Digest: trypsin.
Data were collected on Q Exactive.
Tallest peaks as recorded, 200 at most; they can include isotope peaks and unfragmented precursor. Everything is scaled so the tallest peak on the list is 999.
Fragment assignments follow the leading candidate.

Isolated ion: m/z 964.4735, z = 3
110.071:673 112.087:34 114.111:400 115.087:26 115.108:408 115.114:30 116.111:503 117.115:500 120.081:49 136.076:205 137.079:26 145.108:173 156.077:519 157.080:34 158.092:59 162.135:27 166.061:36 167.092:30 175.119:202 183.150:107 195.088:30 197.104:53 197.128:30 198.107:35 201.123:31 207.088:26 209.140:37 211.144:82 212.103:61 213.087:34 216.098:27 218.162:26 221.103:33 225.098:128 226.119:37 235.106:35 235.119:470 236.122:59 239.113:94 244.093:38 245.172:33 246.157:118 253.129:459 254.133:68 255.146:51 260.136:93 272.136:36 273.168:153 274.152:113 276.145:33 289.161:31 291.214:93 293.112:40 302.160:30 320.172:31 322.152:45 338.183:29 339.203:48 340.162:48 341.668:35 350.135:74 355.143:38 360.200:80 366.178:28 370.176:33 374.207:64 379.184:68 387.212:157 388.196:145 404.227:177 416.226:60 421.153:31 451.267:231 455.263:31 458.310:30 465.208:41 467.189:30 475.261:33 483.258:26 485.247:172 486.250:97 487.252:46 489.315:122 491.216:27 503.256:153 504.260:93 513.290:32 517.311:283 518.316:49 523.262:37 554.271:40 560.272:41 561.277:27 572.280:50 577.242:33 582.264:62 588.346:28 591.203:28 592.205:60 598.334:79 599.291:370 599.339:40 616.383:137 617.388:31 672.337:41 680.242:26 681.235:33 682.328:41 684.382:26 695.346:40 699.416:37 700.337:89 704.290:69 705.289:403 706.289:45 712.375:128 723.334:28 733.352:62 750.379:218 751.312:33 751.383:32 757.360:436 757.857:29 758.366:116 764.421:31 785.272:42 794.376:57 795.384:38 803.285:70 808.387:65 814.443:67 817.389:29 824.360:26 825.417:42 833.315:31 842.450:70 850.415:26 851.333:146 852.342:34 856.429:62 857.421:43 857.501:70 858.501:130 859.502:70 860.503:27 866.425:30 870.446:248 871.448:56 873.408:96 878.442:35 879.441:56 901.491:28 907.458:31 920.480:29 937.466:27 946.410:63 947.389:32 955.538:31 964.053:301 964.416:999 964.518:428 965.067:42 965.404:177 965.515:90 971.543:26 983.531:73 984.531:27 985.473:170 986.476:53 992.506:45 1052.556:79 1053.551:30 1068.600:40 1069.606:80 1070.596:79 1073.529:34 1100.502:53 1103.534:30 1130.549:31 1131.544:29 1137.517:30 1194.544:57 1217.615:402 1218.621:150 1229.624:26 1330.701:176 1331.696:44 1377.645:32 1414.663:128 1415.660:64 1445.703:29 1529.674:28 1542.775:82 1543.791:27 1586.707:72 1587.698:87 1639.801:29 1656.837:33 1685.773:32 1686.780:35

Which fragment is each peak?
110.071	immonium H
112.087	immonium R-NH3
114.111	reporter
115.108	reporter
115.114	reporter
116.111	reporter
117.115	reporter
120.081	immonium F
136.076	immonium Y
137.079	immonium Y isotope
145.108	whole tag
158.092	y1-NH3+
175.119	y1+
246.157	a1+
272.136	y2-NH3+
274.152	b1+
289.161	y2+
320.172	internal ISH-H2O
338.183	internal ISH
360.200	y3+
370.176	y6-H2O++
379.184	y6++
388.196	b2+
451.267	internal LISH
483.258	internal PSQGL
485.247	b3+
486.250	b3+ isotope
487.252	b3+ 2nd isotope
523.262	y4+
554.271	b4-H2O+
572.280	b4+
682.328	b5-H2O+
700.337	b5+
757.360	b6+
758.366	b6+ isotope
842.450	a7+
856.429	y7+
870.446	b7+
871.448	b7+ isotope
955.538	a8+
983.531	b8+
984.531	b8+ isotope
985.473	y8+
986.476	y8+ isotope
1052.556	b9-H2O+
1053.551	b9-H2O+ isotope
1100.502	y9+
1414.663	y13+
1415.660	y13+ isotope

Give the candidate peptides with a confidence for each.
{"[iTRAQ4plex]-ENPSQGLISHVGNGGSIDEVSFYANR": "very strong"}